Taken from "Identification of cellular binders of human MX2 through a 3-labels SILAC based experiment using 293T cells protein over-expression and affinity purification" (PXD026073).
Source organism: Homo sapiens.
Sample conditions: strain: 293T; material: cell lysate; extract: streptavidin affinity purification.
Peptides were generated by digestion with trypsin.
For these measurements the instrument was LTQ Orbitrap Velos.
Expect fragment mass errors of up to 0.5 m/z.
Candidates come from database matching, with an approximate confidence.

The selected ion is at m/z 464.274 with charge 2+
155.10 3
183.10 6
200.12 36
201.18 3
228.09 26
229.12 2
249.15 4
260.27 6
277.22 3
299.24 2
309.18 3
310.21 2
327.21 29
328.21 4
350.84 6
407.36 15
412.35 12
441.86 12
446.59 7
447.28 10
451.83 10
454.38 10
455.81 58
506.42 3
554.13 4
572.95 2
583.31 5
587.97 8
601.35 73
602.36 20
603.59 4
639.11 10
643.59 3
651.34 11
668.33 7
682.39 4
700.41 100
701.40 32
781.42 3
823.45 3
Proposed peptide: NLVFH[Carbamidomethyl]LK [0.90]
Mods: carbamidomethylation on H5; Elemental formula: C44H70N12O10; Matched intensity: 69%; Bonds covered: 6 of 6; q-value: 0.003; From protein: Interferon-induced GTP-binding protein Mx1 (MX1, P20591); Residues: 266-272; Taxon: Homo sapiens; Residues whose order the peaks leave open: none
Fragment matches: a2+ = 200.12, b2+ = 228.09, y2+ = 260.27, a3+ = 299.24, b3-H2O+ = 309.18, b3+ = 327.21, y5++ = 350.84, y6++ = 407.36, y3+ = 454.38, y4-H2O+ = 583.31, y4+ = 601.35, y4+ iso1 = 602.36, b5-NH3+ = 651.34, b5+ = 668.33, y5-H2O+ = 682.39, y5+ = 700.41, y5+ iso1 = 701.40, b6+ = 781.42